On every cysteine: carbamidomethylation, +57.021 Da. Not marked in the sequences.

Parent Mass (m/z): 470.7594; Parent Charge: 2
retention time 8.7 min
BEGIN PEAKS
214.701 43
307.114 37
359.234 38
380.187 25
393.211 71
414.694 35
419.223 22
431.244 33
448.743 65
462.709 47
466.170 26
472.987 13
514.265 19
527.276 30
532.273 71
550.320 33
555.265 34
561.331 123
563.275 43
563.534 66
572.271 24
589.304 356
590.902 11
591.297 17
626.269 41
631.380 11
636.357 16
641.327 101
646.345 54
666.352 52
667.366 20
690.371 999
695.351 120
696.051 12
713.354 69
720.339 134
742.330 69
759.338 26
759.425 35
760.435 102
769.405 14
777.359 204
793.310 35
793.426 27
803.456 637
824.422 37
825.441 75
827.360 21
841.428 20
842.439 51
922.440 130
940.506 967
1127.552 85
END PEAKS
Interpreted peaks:
* 359.234 = y3 +LAR
* 561.331 = y5 +TT
* 690.371 = y6 +E
* 803.456 = y7 +I
* 380.187 = b3 +HIE
* 940.506 = precursor
Possible sequences:
1. HIETTLAR: probable, 90%
Modifications: none | Chemical formula: C40H69N13O13 | Monoisotopic mass: 939.5138 Da | Explained intensity: 51% | Bond coverage: 4 of 7 | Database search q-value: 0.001 | Precursor neutral mass: 939.504 Da | Order taken from the database: L6-R8

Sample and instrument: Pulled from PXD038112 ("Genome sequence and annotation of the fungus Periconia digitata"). Derived from Periconia digitata. Sample conditions: strain: Y3 (CNCM I-4278); material: mycelium. The enzyme used for digestion was trypsin. Source instrument: timsTOF Pro.